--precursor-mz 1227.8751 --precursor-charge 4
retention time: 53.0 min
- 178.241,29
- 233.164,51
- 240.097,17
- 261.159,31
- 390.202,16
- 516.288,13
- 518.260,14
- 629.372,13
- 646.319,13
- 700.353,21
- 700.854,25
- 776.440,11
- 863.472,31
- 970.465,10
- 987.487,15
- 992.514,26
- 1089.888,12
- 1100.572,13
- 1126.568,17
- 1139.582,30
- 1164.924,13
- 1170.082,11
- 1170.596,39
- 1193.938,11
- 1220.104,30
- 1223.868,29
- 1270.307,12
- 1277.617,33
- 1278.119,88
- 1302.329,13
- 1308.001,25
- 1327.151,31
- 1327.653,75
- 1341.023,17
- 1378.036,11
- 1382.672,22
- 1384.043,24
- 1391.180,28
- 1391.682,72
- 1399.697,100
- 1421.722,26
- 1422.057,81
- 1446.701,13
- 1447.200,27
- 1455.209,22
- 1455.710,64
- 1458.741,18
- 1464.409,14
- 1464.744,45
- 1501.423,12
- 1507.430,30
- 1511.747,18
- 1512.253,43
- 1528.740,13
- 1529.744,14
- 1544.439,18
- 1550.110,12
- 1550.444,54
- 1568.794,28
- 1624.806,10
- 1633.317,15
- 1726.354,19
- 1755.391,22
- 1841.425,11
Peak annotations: 233.164 a2 | 261.159 b2 | 390.202 b3 | 516.288 y4 | 518.260 b4 | 629.372 y5 | 646.319 b5 | 700.353 y11(2+) | 700.854 y11(2+) iso1 | 776.440 y6 | 863.472 y7 | 987.487 b8 | 992.514 y8 | 1100.572 b9 | 1139.582 y9 | 1220.104 y20(2+) | 1277.617 y21(2+) | 1278.119 y21(2+) iso1 | 1327.151 y22(2+) | 1327.653 y22(2+) iso1 | 1382.672 y11-NH3 | 1391.180 y23(2+) | 1391.682 y23(2+) iso1 | 1399.697 y11 | 1446.701 y24-NH3(2+) | 1447.200 y24-NH3(2+) iso1 | 1455.209 y24(2+) | 1455.710 y24(2+) iso1 | 1464.744 b36(3+) | 1511.747 y25(2+) | 1512.253 y25(2+) iso1 | 1528.740 y12 | 1529.744 y12 iso1 | 1624.806 y13-NH3
Proposed peptide: FLEQQNQVLQTKWELLQQVDTSTRTHNLEPYFESFINNLR as its M+1 isotope - 35%; alternatively FLEQQNQVLQTKWELLQ[Deamidated]QVDTSTRTHNLEPYFESFINNLR - 25%; alternatively FLEQQNQVLQTKWELLQQ[Deamidated]VDTSTRTHNLEPYFESFINNLR - 15%; alternatively FLEQQNQVLQTKWELLQQVDTSTRTHN[Deamidated]LEPYFESFINNLR - 10%; alternatively anything else - 15%
Source protein: Keratin, type II cytoskeletal 1 (KRT1, P04264)
Position in protein: 200-239
Protein's organism: Homo sapiens

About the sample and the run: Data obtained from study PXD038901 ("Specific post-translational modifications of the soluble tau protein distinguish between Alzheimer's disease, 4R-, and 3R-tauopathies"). The specimen is from Homo sapiens. The sample: material: post mortem brain cortex. Peptides were produced with trypsin as the protease. Measured on Orbitrap Fusion Lumos (HCD).